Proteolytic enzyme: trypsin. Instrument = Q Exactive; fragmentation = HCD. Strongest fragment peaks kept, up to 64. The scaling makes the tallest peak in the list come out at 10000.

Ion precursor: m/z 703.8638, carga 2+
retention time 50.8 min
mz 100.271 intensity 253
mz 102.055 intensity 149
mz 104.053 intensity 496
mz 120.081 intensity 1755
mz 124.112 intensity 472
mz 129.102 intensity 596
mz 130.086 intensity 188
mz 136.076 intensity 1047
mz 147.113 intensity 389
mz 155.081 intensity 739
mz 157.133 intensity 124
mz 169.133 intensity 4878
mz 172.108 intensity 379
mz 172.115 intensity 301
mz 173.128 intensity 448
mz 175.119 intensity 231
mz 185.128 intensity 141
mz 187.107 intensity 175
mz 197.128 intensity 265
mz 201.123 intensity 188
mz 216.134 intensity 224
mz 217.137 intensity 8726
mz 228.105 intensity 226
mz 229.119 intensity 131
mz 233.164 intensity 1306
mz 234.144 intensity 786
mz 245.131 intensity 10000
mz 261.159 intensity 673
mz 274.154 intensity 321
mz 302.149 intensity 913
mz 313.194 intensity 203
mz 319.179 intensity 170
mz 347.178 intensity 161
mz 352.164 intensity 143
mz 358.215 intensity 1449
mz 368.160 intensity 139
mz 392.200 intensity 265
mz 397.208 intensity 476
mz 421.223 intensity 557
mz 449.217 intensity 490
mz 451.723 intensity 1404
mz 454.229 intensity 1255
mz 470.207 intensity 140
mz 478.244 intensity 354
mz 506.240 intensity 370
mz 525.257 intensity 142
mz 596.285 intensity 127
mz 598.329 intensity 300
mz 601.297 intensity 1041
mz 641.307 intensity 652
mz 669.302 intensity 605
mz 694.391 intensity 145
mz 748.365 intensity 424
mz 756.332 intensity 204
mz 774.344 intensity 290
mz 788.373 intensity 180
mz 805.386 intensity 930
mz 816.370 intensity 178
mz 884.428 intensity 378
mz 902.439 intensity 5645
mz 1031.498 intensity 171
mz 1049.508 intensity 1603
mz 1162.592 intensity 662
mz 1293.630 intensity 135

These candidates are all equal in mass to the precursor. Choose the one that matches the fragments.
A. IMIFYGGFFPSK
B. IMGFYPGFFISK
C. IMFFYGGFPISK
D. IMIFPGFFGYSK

D fits best. The b and y ion matches total 10 for A, 7 for B, 7 for C and 15 for D.

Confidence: 99%
Fragment matches: 104.053 = imm M | 120.081 = imm F | 129.102 = y1-H2O | 130.086 = y1-NH3 | 136.076 = imm Y | 147.113 = y1 | 155.081 = int PG | 216.134 = y2-H2O | 217.137 = a2 | 233.164 = int IF-CO | 234.144 = y2 | 245.131 = b2 | 261.159 = int IF | 302.149 = int FPG | 352.164 = int GFF | 358.215 = b3 | 368.160 = int FGY | 392.200 = int MIF | 397.208 = y3 | 449.217 = int FPGF | 451.723 = y8^2 | 454.229 = y4 | 506.240 = int PGFFG | 525.257 = y9^2 | 601.297 = y5 | 669.302 = int PGFFGY | 748.365 = y6 | 805.386 = y7 | 884.428 = y8-H2O | 902.439 = y8 | 1031.498 = y9-H2O | 1049.508 = y9 | 1162.592 = y10 | 1293.630 = y11